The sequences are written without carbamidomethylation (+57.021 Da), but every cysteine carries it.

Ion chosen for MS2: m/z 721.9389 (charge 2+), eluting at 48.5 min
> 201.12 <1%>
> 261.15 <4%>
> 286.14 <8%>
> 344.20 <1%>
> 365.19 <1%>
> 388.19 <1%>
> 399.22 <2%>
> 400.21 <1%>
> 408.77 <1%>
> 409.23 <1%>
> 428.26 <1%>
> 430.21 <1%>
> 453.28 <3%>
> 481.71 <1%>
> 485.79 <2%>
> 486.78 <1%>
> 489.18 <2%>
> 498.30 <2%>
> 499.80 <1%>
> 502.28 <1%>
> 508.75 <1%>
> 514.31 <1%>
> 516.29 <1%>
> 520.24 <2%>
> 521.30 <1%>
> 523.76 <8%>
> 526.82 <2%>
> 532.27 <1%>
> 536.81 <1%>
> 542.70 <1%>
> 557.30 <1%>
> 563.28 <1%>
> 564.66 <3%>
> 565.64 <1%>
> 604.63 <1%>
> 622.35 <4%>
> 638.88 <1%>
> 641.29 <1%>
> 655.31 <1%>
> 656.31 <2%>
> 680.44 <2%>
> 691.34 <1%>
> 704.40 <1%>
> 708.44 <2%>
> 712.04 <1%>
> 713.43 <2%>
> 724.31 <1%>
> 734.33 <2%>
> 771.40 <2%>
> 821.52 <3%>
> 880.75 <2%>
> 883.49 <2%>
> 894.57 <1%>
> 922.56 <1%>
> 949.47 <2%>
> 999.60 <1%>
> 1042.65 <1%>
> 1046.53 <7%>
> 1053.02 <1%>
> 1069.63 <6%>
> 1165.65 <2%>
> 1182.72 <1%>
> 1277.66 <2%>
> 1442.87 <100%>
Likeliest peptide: LRDIPIITFINK
Match probability: 90%
Competing matches: none close
PTMs: none; Elemental formula: C68H115N17O17; Theoretical neutral mass: 1441.8657 Da; Precursor mass error: -1.7 ppm; Matched intensity: 57%; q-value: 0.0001; Protein match: Peptide chain release factor 3 (prfC, A0A0H3C769); Protein positions: 131-142; Taxon: Caulobacter vibrioides; Observed mass: 1441.863 Da; Residues the ladder does not order: L1-I4, P5-I6, N11-K12
Identified fragments:
m/z 261.15: y2
m/z 521.30: y4
m/z 622.35: y5
m/z 498.30: b4
m/z 708.44: b6
m/z 821.52: b7
m/z 922.56: b8
m/z 1069.63: b9
m/z 1182.72: b10
m/z 680.44: a6
m/z 894.57: a8
m/z 1442.87: precursor

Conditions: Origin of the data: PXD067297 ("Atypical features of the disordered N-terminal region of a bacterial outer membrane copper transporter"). The sample material stems from Caulobacter vibrioides NA1000. Conditions of this sample: strain: NA1000; medium: PYE. The protease used was trypsin. Acquisition instrument: timsTOF Pro.